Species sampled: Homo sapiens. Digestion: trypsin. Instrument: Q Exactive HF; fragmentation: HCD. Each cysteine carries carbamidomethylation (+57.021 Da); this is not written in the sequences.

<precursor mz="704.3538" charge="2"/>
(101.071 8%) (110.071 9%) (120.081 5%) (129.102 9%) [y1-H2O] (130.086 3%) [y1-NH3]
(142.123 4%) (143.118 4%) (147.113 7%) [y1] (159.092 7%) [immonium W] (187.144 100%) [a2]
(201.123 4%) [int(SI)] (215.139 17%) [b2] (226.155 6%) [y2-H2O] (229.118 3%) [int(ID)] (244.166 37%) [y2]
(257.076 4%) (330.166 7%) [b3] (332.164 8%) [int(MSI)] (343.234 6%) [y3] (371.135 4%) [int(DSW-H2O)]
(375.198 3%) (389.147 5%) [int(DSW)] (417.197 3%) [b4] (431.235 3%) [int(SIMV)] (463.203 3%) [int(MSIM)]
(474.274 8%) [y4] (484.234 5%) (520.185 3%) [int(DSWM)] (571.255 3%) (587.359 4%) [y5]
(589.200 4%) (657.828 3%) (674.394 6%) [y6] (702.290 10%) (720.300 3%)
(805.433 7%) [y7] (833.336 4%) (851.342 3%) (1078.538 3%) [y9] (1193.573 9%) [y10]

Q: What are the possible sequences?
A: TIDSWMSIMVPK [0.99]

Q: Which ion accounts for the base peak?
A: The ion a2 gives the peak at m/z 187.144; it corresponds to the first 2 residues (TI), charge 1+, minus CO.

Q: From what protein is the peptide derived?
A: Glia-derived nexin (SERPINE2, P07093), residues 276 to 287.

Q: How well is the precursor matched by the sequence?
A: m/z calculated: 704.3542. Resulting error: -0.5 ppm.

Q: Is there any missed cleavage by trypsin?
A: Zero missed sites.